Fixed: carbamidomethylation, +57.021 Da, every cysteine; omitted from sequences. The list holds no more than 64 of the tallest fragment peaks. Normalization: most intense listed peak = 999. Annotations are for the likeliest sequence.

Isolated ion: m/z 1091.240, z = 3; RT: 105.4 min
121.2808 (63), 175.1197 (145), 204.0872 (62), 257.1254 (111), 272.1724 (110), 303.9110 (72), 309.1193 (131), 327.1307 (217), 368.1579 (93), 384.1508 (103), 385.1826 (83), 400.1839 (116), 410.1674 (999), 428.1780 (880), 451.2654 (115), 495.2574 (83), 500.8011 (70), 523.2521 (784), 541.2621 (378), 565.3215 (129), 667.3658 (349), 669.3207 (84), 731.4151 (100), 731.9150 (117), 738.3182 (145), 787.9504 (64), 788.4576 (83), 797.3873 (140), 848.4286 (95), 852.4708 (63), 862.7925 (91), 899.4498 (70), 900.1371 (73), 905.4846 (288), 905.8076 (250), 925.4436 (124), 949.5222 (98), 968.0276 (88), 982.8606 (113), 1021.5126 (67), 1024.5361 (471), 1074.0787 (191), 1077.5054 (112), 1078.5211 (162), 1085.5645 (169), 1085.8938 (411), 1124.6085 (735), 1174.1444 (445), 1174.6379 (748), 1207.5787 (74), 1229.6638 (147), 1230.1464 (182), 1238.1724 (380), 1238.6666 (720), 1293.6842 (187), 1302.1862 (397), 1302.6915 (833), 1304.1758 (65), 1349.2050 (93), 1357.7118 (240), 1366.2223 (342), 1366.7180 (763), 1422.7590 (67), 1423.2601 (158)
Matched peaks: 175.1197: y1 +R; 451.2654: y7++; 500.8011: y8++ +V; 565.3215: y9++ +E; 667.3658: y11++ +GF; 731.4151: y12++ +K; 787.9504: y13++ +L; 852.4708: y14++ +E; 1024.5361: y17++ +NTE; 1074.0787: y18++ +V; 1124.6085: y19++ +T; 1174.1444: y20++ +V; 1238.1724: y21++ +Q; 1302.1862: y22++ +Q; 1366.2223: y23++ +Q; 1422.7590: y24++ +L; 327.1307: b3 +[-17.0265]-QSQ; 428.1780: b4 +T; 541.2621: b5 +L; 669.3207: b6 +Q; 797.3873: b7 +Q; 925.4436: b8 +Q; 1229.6638: y21-NH3++; 1293.6842: y22-NH3++; 1357.7118: y23-NH3++; 309.1193: b3-H2O; 410.1674: b4-H2O; 523.2521: b5-H2O; 1207.5787: b11-NH3; 400.1839: a4; 1085.5645: p-NH3+++; 257.1254: internal QQ; 385.1826: internal QQQ; 731.9150: y12++ iso1; 788.4576: y13++ iso1; 1085.8938: p-NH3+++ iso1; 1174.6379: y20++ iso1; 1238.6666: y21++ iso1; 1302.6915: y22++ iso1; 1366.7180: y23++ iso1; 1423.2601: y24++ iso1
Best match: [-17.0265]-QSQTLQQQVTVNTEELKGFEVQVTELRR (very strong, 99%)
PTMs: cyclisation to pyroglutamate on the N-terminus
Intensity explained: 83%
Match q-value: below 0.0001
Order not shown by the fragments: Q1-Q3, N12-E14, G18-F19, Q22-R27

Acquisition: organism=Mus musculus. Recorded for this sample: genotype: wild type; health: healthy. Proteolysis was carried out with trypsin. Fragment spectra were generated by HCD and measured on Q Exactive HF-X.